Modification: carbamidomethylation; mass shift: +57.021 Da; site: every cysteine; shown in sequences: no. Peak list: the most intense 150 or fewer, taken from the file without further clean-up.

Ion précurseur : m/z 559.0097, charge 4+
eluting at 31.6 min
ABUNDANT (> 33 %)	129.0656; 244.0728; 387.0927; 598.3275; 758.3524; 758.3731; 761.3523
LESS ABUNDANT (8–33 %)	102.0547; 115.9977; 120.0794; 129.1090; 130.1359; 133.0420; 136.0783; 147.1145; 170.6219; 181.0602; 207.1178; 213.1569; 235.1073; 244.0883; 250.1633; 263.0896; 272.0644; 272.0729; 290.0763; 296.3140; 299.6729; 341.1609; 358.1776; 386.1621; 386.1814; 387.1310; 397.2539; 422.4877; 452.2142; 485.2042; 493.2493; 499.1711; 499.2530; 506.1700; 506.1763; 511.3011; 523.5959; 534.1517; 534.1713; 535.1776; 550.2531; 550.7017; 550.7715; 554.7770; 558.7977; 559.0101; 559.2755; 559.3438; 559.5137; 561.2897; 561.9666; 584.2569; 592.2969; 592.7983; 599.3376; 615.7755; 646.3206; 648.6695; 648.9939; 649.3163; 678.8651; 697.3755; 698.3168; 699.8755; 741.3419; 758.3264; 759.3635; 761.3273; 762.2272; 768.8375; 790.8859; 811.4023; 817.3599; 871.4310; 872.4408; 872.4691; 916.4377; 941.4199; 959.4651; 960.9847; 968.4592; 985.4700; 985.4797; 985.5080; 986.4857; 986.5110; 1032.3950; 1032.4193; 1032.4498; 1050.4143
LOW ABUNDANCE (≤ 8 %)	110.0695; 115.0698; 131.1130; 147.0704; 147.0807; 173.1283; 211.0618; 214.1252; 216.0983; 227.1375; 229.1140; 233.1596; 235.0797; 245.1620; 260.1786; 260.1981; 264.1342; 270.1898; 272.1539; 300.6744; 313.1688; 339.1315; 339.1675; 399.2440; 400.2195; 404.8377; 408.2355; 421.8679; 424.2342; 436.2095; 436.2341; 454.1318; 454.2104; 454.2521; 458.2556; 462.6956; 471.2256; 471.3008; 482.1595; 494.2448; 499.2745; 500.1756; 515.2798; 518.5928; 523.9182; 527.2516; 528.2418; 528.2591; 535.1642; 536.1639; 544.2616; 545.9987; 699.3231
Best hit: ECDFIRDNPTNLCSNHIK [0.99]
Theoretical neutral mass: 2232.0052 Da; Matched intensity: 40%; Bonds covered: 13 of 17; Measured neutral mass: 2232.010 Da; Order taken from the database: E1-C2, D3-F4, R6-D7, P9-T10
Explained peaks: a1 = 102.0547, imm(H) = 110.0695, imm(F) = 120.0794, imm(C(cam)) = 133.0420, y1 = 147.1145, y2 = 260.1981, b2-H2O = 272.0729, b2 = 290.0763, y5^2+ = 299.6729, int. RDN = 386.1814, b3-H2O = 387.0927, y3 = 397.2539, y7^2+ = 436.2341, y8^2+ = 493.2493, int. CSNH = 499.1711, int. IRDN = 499.2530, int. CSNH iso1 = 500.1756, y4 = 511.3011, y13^3+ = 523.5959, b4-H2O = 534.1713, b4-H2O iso1 = 535.1776, precursor^4+ = 559.0101, y14^3+ = 561.2897, y10^2+ = 592.2969, y10^2+ iso1 = 592.7983, y5 = 598.3275, y5 iso1 = 599.3376, b10-H2O^2+ = 615.7755, y16^3+ = 648.6695, y16^3+ iso1 = 648.9939, y11^2+ = 649.3163, y12-NH3^2+ = 698.3168, y6-NH3 = 741.3419, y6 = 758.3524, y6 iso1 = 759.3635, y7 = 871.4310, y8-NH3 = 968.4592, y8 = 985.4797, y8 iso1 = 986.4857, b8-H2O = 1032.4193, b8 = 1050.4143

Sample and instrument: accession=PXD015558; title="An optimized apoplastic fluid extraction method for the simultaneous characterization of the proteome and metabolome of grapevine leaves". The sample was sourced from Vitis vinifera. Digestion: trypsin. Run on TripleTOF 6600.